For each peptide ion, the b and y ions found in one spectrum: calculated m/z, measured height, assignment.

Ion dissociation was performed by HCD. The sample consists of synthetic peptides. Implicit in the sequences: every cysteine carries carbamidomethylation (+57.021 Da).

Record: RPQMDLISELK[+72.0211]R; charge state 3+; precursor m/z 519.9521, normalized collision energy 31
<175.12, 14.0> "y1";
<188.12, 0.2> "y2²⁺";
<191.61, 0.2> "b3²⁺";
<244.66, 2.6> "y3²⁺";
<254.16, 6.4> "b2";
<257.13, 0.8> "b4²⁺";
<309.18, 0.3> "y4²⁺";
<314.65, 6.0> "b5²⁺";
<352.70, 6.4> "y5²⁺";
<371.19, 6.3> "b6²⁺";
<375.24, 14.0> "y2";
<382.22, 7.5> "b3";
<409.24, 0.9> "y6²⁺";
<427.73, 1.2> "b7²⁺";
<471.25, 2.6> "b8²⁺";
<488.32, 34.6> "y3";
<513.26, 2.9> "b4";
<523.30, 0.1> "y8²⁺";
<535.77, 0.2> "b9²⁺";
<617.36, 19.6> "y4";
<628.29, 61.2> "b5";
<692.37, 0.6> "b11²⁺";
<704.39, 100.0> "y5";
<741.37, 78.0> "b6";
<817.48, 9.4> "y6";
<854.46, 11.1> "b7";
<930.56, 1.0> "y7";
<941.49, 1.6> "b8";
<1045.59, 0.3> "y8";
<1070.53, 2.4> "b9";
<1176.63, 0.1> "y9";
<1183.61, 0.7> "b10"

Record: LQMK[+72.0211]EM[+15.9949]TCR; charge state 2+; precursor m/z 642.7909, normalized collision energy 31
<175.12, 31.0> "y1";
<242.15, 100.0> "b2";
<373.19, 6.8> "b3";
<436.20, 0.3> "y3";
<555.74, 0.5> "b8²⁺";
<573.31, 2.6> "b4";
<849.38, 10.1> "b6";
<1043.43, 1.8> "y7"

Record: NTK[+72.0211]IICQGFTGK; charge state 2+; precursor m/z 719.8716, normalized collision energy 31
<147.11, 40.6> "y1";
<204.13, 28.6> "y2";
<216.10, 21.9> "b2";
<305.18, 34.3> "y3";
<416.21, 100.0> "b3";
<452.25, 11.9> "y4";
<494.25, 1.2> "b8²⁺";
<509.27, 31.2> "y5";
<529.30, 20.3> "b4";
<618.31, 1.4> "b10²⁺";
<637.33, 15.3> "y6";
<642.38, 7.2> "b5";
<987.49, 0.3> "b8"

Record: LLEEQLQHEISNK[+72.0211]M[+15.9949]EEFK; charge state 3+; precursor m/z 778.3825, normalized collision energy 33
<147.11, 100.0> "y1";
<227.18, 78.7> "b2";
<294.18, 67.9> "y2";
<356.22, 17.1> "b3";
<423.22, 24.7> "y3";
<552.27, 33.9> "y4";
<989.46, 43.1> "y15²⁺";
<1053.99, 36.7> "y16²⁺";
<1100.49, 27.0> "y8";
<1120.56, 21.9> "b9";
<1213.58, 28.7> "y9";
<1342.62, 24.8> "y10";
<1479.68, 17.8> "y11"

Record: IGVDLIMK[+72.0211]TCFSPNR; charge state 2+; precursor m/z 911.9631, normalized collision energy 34
<171.11, 33.0> "b2";
<175.12, 100.0> "y1";
<270.18, 24.3> "b3";
<385.21, 50.9> "b4";
<386.21, 49.0> "y3";
<473.25, 30.3> "y4";
<498.29, 21.8> "b5"

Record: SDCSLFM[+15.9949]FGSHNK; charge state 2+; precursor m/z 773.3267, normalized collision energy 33
<147.11, 34.8> "y1";
<203.07, 67.6> "b2";
<261.16, 51.2> "y2";
<398.21, 39.6> "y3";
<485.25, 25.4> "y4";
<542.27, 67.5> "y5";
<689.34, 83.8> "y6";
<836.37, 71.6> "y7";
<983.44, 100.0> "y8";
<1096.52, 26.3> "y9";
<1183.56, 29.0> "y10"